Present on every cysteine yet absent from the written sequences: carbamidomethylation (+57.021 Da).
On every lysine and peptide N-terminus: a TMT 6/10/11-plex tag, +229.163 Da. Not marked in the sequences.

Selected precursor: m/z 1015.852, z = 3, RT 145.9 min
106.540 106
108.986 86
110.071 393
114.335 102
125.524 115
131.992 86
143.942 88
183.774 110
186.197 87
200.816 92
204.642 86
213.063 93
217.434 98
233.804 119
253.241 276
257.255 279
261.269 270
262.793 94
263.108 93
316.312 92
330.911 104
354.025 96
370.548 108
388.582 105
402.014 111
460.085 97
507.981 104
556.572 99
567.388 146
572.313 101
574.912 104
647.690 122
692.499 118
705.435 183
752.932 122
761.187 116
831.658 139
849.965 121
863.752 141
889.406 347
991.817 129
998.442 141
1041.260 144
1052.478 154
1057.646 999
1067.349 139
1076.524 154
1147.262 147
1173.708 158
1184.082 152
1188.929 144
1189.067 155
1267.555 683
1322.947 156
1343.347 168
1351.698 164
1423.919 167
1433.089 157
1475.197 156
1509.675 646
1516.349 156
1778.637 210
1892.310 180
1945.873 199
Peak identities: 705.435 y_4, 1057.646 y_8, 889.406 b_6, 1052.478 b_7 +Y, 1267.555 b_9 +TN, 1509.675 b_11 +LE, 110.071 H immonium
Possible sequences:
- ENTEGEYTNLEHENVPGVVESLK (highly likely)
Mods: only the fixed ones
Elemental formula: C126[13C]8H211N31[15N]2O47
Theoretical neutral mass: 3044.5344 Da
Protein: Isocitrate dehydrogenase [NAD] subunit, mitochondrial (MGAL_10B086639, A0A8B6GGV0)
Location: 163-185
Neutral mass: 3044.534 Da

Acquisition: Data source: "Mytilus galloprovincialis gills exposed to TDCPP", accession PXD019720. The sample is from Mytilus galloprovincialis. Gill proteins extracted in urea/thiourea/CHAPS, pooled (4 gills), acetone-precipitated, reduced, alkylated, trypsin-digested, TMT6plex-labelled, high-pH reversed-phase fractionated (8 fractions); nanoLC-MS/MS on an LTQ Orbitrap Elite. Conditions of this sample: run type: fraction series; material: gills; mixed conditions: control, solvent control (acetone) and TDCPP 10 µg/L at 7 and 28 days; extract: high pH reversed-phase peptide fraction; fraction: fraction 2. Digestion protease: trypsin. Instrument: LTQ Orbitrap Elite.